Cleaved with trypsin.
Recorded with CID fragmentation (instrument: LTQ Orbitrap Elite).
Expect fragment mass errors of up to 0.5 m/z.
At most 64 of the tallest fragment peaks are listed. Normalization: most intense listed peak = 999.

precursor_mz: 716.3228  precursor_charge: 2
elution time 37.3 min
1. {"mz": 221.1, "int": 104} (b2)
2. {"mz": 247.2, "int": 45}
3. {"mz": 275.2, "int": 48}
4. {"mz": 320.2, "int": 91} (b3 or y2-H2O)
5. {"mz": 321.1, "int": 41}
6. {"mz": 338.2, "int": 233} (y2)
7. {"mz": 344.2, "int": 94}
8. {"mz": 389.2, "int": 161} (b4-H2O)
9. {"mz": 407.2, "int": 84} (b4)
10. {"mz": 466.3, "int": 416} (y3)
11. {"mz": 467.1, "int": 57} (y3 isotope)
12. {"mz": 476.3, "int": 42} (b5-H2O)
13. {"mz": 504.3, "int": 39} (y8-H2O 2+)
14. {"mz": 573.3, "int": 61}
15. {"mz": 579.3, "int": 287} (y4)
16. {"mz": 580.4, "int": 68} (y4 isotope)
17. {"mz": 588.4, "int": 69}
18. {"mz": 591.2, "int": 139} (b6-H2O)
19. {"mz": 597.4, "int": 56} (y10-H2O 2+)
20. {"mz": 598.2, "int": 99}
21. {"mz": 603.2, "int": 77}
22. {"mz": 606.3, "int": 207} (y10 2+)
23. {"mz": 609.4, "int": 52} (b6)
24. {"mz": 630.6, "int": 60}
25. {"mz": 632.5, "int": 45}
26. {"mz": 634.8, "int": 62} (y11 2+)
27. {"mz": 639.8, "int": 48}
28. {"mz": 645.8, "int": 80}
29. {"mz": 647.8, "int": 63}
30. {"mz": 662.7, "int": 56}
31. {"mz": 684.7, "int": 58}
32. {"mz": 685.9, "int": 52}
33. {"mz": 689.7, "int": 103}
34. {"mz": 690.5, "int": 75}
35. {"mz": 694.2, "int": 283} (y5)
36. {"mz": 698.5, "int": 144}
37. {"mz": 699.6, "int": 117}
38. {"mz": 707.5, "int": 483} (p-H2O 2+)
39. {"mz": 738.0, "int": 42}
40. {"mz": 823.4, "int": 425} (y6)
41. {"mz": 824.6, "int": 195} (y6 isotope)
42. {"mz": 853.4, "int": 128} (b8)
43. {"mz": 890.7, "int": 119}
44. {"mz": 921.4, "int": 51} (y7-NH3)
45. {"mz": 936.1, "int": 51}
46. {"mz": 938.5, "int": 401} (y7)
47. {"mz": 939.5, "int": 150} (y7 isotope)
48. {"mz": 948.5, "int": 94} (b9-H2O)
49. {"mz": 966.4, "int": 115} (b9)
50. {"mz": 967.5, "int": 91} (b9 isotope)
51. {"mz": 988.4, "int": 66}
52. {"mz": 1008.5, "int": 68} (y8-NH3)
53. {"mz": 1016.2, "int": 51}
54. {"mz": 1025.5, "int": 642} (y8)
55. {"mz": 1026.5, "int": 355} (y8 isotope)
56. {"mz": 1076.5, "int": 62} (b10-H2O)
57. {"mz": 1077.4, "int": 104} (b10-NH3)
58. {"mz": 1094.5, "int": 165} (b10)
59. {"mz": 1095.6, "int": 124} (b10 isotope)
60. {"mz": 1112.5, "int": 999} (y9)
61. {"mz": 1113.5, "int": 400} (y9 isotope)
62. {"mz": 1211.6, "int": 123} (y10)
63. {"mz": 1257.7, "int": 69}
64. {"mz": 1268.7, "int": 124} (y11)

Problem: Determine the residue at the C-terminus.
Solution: Arginine, written R.

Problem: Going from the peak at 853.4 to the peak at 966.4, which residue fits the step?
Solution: Spacing 113.0 -> leucine or isoleucine (L/I), residue mass 113.1.

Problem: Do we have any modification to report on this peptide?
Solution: Modifications to report: none.

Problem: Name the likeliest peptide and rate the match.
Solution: YGVSSDEDIQYR, confident

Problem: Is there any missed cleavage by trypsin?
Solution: It has none.

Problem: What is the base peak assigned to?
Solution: The identity of the m/z 1112.5 peak is y9: the last 9 residues (SSDEDIQYR), charge 1+.

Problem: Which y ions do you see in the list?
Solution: y2, y3, y4, y5, y6, y7, y8, y9, y10 and y11.